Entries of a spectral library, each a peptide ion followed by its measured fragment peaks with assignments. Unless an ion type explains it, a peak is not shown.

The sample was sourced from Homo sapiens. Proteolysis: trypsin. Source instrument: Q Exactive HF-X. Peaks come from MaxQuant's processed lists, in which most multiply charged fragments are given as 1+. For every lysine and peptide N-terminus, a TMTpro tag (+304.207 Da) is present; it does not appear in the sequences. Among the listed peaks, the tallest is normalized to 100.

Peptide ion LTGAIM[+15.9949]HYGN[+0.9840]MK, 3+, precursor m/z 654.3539
110.072[100] "immonium H"
647.406[75] "b4"
760.490[57] "b5"
843.527[40] "b6-CH4SO"
907.526[26] "b6"
451.320[18] "y1"
576.369[17] "b3"
418.299[16] "b1"
619.411[12] "a4"
305.214[12] "tag ion"
732.494[10] "a5"
980.585[10] "b7-CH4SO"
519.347[7] "b2"
390.304[5] "a1"
1016.589[5] "a7"
917.472[5] "y5"
1044.585[4] "b7"
257.107[3] "internal M[+15.9949]H-CO"
1054.533[3] "y6"
285.101[3] "internal M[+15.9949]H"
Posterior probability: 95%